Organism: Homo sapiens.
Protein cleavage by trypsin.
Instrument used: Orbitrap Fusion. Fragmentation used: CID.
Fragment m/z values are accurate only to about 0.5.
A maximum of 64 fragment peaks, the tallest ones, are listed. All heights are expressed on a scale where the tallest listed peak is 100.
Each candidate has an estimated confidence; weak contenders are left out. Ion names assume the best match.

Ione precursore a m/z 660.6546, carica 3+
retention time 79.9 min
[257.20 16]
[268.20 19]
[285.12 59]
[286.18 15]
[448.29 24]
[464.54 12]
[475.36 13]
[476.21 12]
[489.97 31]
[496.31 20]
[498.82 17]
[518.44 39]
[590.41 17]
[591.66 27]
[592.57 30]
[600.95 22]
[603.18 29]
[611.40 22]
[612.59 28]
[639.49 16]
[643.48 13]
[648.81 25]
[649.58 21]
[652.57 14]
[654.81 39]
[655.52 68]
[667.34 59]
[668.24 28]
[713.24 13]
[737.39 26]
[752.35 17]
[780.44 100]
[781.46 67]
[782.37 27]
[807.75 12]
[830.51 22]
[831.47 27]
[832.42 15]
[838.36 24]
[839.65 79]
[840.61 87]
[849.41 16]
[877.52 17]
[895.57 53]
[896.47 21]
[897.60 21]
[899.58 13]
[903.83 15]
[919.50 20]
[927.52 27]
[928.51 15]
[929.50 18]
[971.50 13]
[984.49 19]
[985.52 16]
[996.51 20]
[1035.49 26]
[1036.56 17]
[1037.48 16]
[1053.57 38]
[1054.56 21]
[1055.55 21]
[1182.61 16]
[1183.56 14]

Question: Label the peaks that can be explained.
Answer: 257.20 -> a2+; 285.12 -> b2+; 448.29 -> y8++; 475.36 -> y4+; 498.82 -> y9++; 518.44 -> y10-H2O++; 590.41 -> y5+; 600.95 -> y11++; 654.81 -> precursor-H2O+++; 667.34 -> b6+; 668.24 -> b6+ 13C; 737.39 -> y6+; 780.44 -> b7+; 838.36 -> y7+; 895.57 -> y8+; 896.47 -> y8+ 13C; 927.52 -> b8+; 928.51 -> b8+ 13C; 984.49 -> b9+; 996.51 -> y9+; 1053.57 -> y10+; 1054.56 -> y10+ 13C; 1182.61 -> y11-H2O+; 1183.56 -> y11-H2O+ 13C

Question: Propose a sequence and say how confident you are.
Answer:
1. FHPDGLIFGTGTM[Oxidation]DSQIK (99%)

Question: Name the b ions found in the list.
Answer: b2, b6, b7, b8 and b9.

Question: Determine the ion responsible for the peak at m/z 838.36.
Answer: What appears at m/z 838.36 is y7+, namely the last 7 residues (TMDSQIK), charge 1+.

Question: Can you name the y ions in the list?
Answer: y4, y5, y6, y7, y8, y9, y10 and y11.

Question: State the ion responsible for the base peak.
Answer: The signal at m/z 780.44 is annotated b7+: the first 7 residues (FHPDGLI), charge 1+.